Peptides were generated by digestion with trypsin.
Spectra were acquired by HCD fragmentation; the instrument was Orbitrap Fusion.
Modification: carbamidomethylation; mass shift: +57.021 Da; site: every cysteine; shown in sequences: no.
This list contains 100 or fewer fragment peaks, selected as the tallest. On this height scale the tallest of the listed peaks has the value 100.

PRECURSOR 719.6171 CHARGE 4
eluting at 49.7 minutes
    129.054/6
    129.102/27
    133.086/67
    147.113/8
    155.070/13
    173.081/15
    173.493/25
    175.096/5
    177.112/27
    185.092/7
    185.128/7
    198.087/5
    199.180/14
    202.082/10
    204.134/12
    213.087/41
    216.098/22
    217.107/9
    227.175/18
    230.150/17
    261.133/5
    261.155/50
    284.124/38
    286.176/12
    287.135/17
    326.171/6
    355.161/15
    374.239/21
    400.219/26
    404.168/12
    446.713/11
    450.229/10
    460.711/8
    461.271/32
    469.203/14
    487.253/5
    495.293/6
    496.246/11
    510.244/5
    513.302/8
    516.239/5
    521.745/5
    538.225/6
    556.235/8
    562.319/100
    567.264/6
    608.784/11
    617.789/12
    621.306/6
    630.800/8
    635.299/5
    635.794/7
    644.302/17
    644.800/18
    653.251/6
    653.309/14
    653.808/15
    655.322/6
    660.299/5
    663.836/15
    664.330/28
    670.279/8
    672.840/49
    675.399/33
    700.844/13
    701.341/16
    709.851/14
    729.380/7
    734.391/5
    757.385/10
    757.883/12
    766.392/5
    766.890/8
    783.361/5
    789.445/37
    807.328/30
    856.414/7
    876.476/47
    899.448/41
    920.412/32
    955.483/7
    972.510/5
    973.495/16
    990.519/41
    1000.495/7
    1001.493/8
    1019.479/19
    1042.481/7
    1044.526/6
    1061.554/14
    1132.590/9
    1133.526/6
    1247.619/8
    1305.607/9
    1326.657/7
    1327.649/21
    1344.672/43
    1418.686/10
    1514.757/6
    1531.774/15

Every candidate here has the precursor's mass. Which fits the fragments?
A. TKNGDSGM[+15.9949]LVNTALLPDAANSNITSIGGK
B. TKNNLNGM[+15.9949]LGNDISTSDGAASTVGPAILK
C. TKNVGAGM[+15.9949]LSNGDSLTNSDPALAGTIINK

A, which is TKNGDSGM[+15.9949]LVNTALLPDAANSNITSIGGK.

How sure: very strong
Fragment matches:
129.102: y1-H2O
147.113: y1
185.092: int. PD-CO
185.128: int. AL
198.087: int. NT-H2O
199.180: int. LL-CO
202.082: int. NS
204.134: y2
213.087: int. PD
216.098: int. NT
227.175: int. LL
230.150: b2
261.155: y3
284.124: int. PDA
286.176: int. TAL
287.135: int. NTA
326.171: int. LPD
355.161: int. PDAA
374.239: y4
400.219: int. NTAL
404.168: b8²⁺
460.711: b9²⁺
461.271: y5
469.203: int. PDAAN
487.253: y10-NH3²⁺
510.244: b10²⁺
516.239: b5
556.235: int. PDAANS
562.319: y6
567.264: b11²⁺
608.784: b12-H2O²⁺
617.789: b12²⁺
644.302: b13-H2O²⁺
644.800: b13-NH3²⁺
653.309: b13²⁺
653.808: b13²⁺ M+1
660.299: b7
663.836: y14-H2O²⁺
664.330: y14-NH3²⁺
672.840: y14²⁺
675.399: y7
700.844: b14-H2O²⁺
701.341: b14-NH3²⁺
709.851: b14²⁺
729.380: y15²⁺
757.385: b15-H2O²⁺
757.883: b15-NH3²⁺
766.392: b15²⁺
766.890: b15²⁺ M+1
789.445: y8
807.328: b8
856.414: b9-CH4SO
876.476: y9
920.412: b9
955.483: b10-CH4SO
972.510: y10-H2O
973.495: y10-NH3
990.519: y10
1000.495: b20²⁺
1019.479: b10
1044.526: y11-NH3
1061.554: y11
1132.590: y12
1133.526: b11
1247.619: y13
1305.607: b13
1326.657: y14-H2O
1327.649: y14-NH3
1344.672: y14
1418.686: b14
1514.757: b15-NH3
1531.774: b15